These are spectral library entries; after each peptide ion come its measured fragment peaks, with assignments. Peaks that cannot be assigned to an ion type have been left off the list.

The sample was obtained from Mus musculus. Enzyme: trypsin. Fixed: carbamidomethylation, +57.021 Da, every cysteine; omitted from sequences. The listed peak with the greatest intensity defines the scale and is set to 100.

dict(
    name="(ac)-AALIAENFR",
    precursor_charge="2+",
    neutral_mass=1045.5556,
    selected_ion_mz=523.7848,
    MZ=[102.055, 112.087, 114.055, 120.081, 157.096, 157.133, 158.092, 173.092, 175.119, 185.092, 185.128, 199.180, 201.087, 227.176, 234.122, 244.095, 262.117, 270.181, 298.176, 305.160, 315.130, 322.185, 375.200, 411.261, 419.204, 436.228, 462.198, 547.260, 548.246, 565.272, 618.295, 619.284, 636.308, 731.376, 732.371, 749.392, 862.475],
    I=[3, 1, 2, 33, 3, 9, 5, 1, 20, 36, 6, 14, 2, 5, 2, 1, 2, 25, 44, 5, 4, 4, 2, 7, 4, 12, 2, 3, 2, 23, 2, 3, 100, 1, 2, 85, 10],
    ion=["imm E", "imm R-NH3", "b1", "imm F", "a2", "int. AL-CO", "y1-NH3", "int. AE-CO", "y1", "b2", "int. AL", "int. LI-CO", "int. AE", "int. LI", "int. NF-CO", "int. EN", "int. NF", "a3", "b3", "y2-NH3", "int. AEN", "y2", "y6(2+)", "b4", "y3-NH3", "y3", "int. AENF", "y4-H2O", "y4-NH3", "y4", "y5-H2O", "y5-NH3", "y5", "y6-H2O", "y6-NH3", "y6", "y7"]
)
Conf.: 0.99

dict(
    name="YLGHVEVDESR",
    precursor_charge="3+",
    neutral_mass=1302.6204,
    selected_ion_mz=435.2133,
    MZ=[102.055, 110.072, 136.076, 158.092, 175.119, 249.159, 262.151, 294.156, 308.172, 391.193, 423.196, 443.238, 471.237, 485.731, 506.221, 514.244, 570.786, 605.291, 716.318, 734.330, 833.400],
    I=[2, 17, 100, 2, 17, 10, 12, 6, 10, 10, 3, 2, 2, 12, 10, 12, 8, 9, 2, 21, 19],
    ion=["imm E", "imm H", "imm Y", "y1-NH3", "y1", "a2", "y2", "int. GHV", "int. LGH", "y3", "int. GHVE", "a4", "b4", "y8(2+)", "y4", "y9(2+)", "y10(2+)", "y5", "y6-H2O", "y6", "y7"]
)
Conf.: 0.99

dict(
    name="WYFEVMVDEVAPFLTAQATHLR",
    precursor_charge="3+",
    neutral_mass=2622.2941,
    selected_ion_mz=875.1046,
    MZ=[102.055, 104.053, 110.072, 120.081, 136.076, 159.092, 169.097, 175.120, 203.121, 215.102, 217.134, 229.118, 231.115, 245.076, 245.128, 249.122, 277.116, 283.143, 288.202, 311.140, 322.155, 344.145, 346.142, 350.150, 358.215, 360.158, 376.186, 425.263, 440.181, 443.212, 475.186, 497.217, 507.226, 526.312, 530.297, 539.251, 597.348, 618.840, 626.258, 627.851, 663.370, 725.399, 796.443, 834.932, 856.370, 884.464, 897.491, 949.985, 955.430, 1010.577, 1157.650, 1199.508, 1236.681, 1237.678, 1254.694, 1325.734, 1424.806, 1553.837, 1668.854, 1767.922],
    I=[4, 4, 6, 18, 9, 23, 3, 9, 6, 3, 10, 6, 5, 10, 10, 4, 18, 4, 6, 6, 59, 20, 4, 30, 6, 4, 17, 6, 6, 5, 11, 9, 4, 6, 3, 4, 10, 3, 9, 25, 9, 13, 24, 2, 5, 3, 36, 3, 3, 15, 8, 3, 3, 5, 100, 40, 8, 4, 5, 3],
    ion=["imm E", "imm M", "imm H", "imm F", "imm Y", "imm W", "int. AP", "y1", "int. VM-CO", "int. VD", "int. PF-CO", "int. EV", "int. VM", "int. DE", "int. PF", "int. FE-CO", "int. FE", "int. YF-CO", "y2", "int. YF", "a2", "int. VDE", "int. MVD", "b2", "int. PFL", "int. EVM", "int. FEV", "y3", "int. YFE", "int. VDEV", "int. MVDE", "b3", "int. FEVM", "y4", "int. PFLTA", "int. YFEV", "y5", "y11-H2O(2+)", "b4", "y11(2+)", "y12(2+)", "y6", "y7", "y15(2+)", "b6", "y16(2+)", "y8", "y17(2+)", "b7", "y9", "y10", "b9", "y11-H2O", "y11-NH3", "y11", "y12", "y13", "y14", "y15", "y16"]
)
Conf.: 0.99